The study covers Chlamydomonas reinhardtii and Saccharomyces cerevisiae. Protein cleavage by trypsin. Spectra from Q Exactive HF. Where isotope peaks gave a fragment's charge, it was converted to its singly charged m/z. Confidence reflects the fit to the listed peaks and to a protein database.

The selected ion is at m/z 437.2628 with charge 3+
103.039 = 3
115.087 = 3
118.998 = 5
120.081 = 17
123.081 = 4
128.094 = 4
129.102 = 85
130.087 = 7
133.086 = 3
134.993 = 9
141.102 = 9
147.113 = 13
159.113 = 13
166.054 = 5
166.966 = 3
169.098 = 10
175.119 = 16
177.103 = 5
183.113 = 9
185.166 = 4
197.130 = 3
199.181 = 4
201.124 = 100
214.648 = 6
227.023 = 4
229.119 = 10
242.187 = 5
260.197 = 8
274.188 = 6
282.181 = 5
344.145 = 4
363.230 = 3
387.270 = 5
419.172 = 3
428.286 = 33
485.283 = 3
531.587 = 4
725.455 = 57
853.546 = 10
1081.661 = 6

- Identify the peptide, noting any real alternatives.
  1. DLDLKPSLPAIK - secure

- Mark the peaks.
  201.12 = a2, 129.10 = y1-H2O, 725.46 = y7, 428.29 = y4, 147.11 = y1, 229.12 = b2, 169.10 = internal PA, 853.55 = y8, 141.10 = internal PA-CO, 260.20 = y2, 130.09 = y1-NH3, 1081.66 = y10, 214.65 = y4++, 282.18 = internal LPA, 242.19 = y2-H2O, 344.15 = b3, 363.23 = y7++

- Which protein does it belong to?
  MIOREX complex component 12 (MRX12, P47084, Saccharomyces cerevisiae), residues 103 to 114.

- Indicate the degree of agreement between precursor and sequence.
  Referenced to the computed m/z of 437.2624, the error is +1.0 ppm.